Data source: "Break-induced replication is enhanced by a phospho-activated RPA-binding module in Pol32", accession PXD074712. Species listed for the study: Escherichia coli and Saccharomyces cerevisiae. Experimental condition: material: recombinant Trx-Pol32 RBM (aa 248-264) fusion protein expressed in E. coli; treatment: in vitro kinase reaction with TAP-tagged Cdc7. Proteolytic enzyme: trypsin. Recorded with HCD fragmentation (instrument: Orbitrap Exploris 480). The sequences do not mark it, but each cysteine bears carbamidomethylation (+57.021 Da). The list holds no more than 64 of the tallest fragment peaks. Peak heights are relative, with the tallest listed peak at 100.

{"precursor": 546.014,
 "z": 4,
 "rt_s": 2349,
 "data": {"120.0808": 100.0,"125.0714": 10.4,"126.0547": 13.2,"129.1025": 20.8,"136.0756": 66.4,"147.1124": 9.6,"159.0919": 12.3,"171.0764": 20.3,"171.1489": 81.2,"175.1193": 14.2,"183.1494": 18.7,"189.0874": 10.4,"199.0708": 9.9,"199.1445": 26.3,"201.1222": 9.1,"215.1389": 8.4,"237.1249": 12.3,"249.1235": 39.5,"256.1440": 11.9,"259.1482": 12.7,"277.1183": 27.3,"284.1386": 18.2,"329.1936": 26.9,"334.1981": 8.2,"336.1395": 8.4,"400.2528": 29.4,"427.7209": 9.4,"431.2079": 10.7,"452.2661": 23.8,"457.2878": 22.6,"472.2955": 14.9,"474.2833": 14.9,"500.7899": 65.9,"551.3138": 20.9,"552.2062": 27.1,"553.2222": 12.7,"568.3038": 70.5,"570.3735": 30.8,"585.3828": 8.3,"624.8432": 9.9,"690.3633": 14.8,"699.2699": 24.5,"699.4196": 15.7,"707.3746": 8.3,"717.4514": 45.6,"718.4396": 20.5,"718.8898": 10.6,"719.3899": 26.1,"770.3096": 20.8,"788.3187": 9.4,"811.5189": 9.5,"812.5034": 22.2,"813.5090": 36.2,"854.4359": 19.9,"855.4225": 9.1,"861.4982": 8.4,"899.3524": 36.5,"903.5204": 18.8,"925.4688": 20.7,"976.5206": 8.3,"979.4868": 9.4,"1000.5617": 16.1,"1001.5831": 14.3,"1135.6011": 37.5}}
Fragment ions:
m/z 120.0808: F immonium
m/z 136.0756: Y immonium
m/z 159.0919: W immonium
m/z 175.1193: y1
m/z 189.0874: a2
m/z 199.0708: b2-H2O
m/z 256.1440: internal-PW-CO
m/z 284.1386: internal-PW
m/z 329.1936: y3
m/z 334.1981: y8+++
m/z 431.2079: internal-PWF
m/z 452.2661: y7++
m/z 457.2878: y4
m/z 500.7899: y8++
m/z 551.3138: y9++
m/z 552.2062: b5-H2O
m/z 570.3735: y5
m/z 699.2699: b6-H2O
m/z 770.3096: b7-H2O
m/z 788.3187: b7
m/z 899.3524: b8-H2O
m/z 903.5204: y7
Candidates, best first:
  ESSEHFAEYTPWFIKPGR: 99%
Modifications: none | Matched intensity: 41% | Backbone bonds with an ion: 8 of 17 | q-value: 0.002 | Protein match: Alpha-galactosidase (melA, P06720) | Protein's organism: Escherichia coli | Precursor neutral mass: 2180.027 Da | Residues the ladder does not order: E1-A7, E8-Y9, W12-F13, P16-G17